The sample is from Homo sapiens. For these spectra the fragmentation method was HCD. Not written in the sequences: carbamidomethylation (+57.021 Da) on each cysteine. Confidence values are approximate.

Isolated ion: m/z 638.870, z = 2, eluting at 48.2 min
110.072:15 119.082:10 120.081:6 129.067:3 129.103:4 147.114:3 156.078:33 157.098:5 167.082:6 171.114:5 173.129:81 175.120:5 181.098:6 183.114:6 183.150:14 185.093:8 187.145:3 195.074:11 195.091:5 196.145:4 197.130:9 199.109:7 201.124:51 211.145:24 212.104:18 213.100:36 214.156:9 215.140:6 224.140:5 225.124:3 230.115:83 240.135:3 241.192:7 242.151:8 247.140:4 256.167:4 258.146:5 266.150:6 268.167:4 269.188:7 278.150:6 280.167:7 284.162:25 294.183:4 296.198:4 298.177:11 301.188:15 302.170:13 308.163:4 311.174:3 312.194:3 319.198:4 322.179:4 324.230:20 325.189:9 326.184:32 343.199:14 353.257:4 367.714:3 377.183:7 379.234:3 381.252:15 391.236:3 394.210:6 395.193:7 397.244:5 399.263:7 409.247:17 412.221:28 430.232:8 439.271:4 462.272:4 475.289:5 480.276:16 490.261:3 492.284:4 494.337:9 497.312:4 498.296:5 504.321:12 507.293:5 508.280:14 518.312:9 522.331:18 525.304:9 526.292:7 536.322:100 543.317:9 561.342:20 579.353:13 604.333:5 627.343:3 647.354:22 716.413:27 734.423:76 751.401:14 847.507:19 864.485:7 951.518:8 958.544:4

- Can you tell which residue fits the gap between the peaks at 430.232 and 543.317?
  The observed gap, 113.085, agrees with the residue mass of leucine or isoleucine (L/I), 113.084.

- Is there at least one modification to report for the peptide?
  The answer is no.

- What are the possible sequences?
  SLTQLPTPLLGH (confident)

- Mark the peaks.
  y1+ (156.078), y2+ (213.100), y3+ (326.184), y4+ (439.271), y5+ (536.322), y7+ (734.423), y7++ (367.714), y8+ (847.507), b2+ (201.124), b3+ (302.170), b4+ (430.232), b5+ (543.317), y2-H2O+ (195.091), y7-H2O+ (716.413), y9-NH3+ (958.544), b2-H2O+ (183.114), b3-H2O+ (284.162), b4-H2O+ (412.221), b5-H2O+ (525.304), b5-NH3+ (526.292), a2+ (173.129), internal LG (171.114), internal PT-H2O (181.098), internal LP-CO (183.150), internal LT-CO (187.145), internal LT-H2O (197.130), internal PT (199.109), internal LP (211.145), internal TQ-H2O (212.104), internal QL-CO (214.156), internal LT (215.140), internal TQ (230.115), internal QL (242.151), internal LPT-H2O (294.183), internal LPT (312.194), internal PLL (324.230), internal LTQ-H2O (325.189), internal LTQ (343.199), internal PLLG (381.252), internal LPTP (409.247), internal PTPLL (522.331), internal PTPLLG (579.353), H immonium (110.072)

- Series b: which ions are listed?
  b2, b3, b4 and b5.

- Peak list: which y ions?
  y1, y2, y3, y4, y5, y7 and y8.

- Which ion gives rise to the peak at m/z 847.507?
  The annotation at m/z 847.507 is y8+, which stands for the last 8 residues (LPTPLLGH), charge 1+.

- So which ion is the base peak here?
  m/z 536.322 is labelled y5+, which refers to the last 5 residues (PLLGH), charge 1+.